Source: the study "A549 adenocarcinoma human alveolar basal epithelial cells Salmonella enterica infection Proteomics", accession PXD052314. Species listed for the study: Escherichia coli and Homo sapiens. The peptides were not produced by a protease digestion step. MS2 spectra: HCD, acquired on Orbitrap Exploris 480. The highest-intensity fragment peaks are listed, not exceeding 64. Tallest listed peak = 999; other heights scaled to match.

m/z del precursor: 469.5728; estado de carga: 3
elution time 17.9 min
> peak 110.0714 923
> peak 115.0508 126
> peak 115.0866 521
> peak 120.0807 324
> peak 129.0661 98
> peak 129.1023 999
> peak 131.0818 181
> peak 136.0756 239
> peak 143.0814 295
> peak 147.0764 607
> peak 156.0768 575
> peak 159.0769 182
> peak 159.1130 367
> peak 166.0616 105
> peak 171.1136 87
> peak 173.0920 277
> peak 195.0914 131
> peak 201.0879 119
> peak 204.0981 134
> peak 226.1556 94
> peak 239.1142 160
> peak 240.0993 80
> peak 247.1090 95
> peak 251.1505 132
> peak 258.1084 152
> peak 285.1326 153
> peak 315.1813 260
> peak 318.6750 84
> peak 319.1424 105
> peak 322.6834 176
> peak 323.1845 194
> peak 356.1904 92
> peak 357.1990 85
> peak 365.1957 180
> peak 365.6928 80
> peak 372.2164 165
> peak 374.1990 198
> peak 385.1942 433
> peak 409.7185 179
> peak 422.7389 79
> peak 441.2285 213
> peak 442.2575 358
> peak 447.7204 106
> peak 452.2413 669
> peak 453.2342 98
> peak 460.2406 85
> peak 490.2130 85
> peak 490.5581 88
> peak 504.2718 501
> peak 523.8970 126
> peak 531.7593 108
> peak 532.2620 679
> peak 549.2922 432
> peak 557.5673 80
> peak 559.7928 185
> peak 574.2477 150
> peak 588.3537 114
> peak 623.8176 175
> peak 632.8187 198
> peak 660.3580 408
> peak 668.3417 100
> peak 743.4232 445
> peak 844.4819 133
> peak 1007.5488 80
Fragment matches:
110.0714 → Imm-H
115.0866 → a2
136.0756 → Imm-Y
143.0814 → b2
156.0768 → y1
315.1813 → y5-NH3++
319.1424 → y2
372.2164 → y6++
422.7389 → y7++
504.2718 → y8++
559.7928 → y9-NH3++
588.3537 → int. PKAKY
623.8176 → y10-H2O++
632.8187 → y10++
668.3417 → y11++
743.4232 → y6
844.4819 → y7
1007.5488 → y8
Suggested sequence: AAEQYTPKAKYH (99%)
Molecular formula: C64H95N17O19
Calculated mass: 1405.6990 Da
Error: -1.7 ppm
Protein: Fatty acid synthase (FASN, P49327)
Position in protein: 2429-2440
Species: Homo sapiens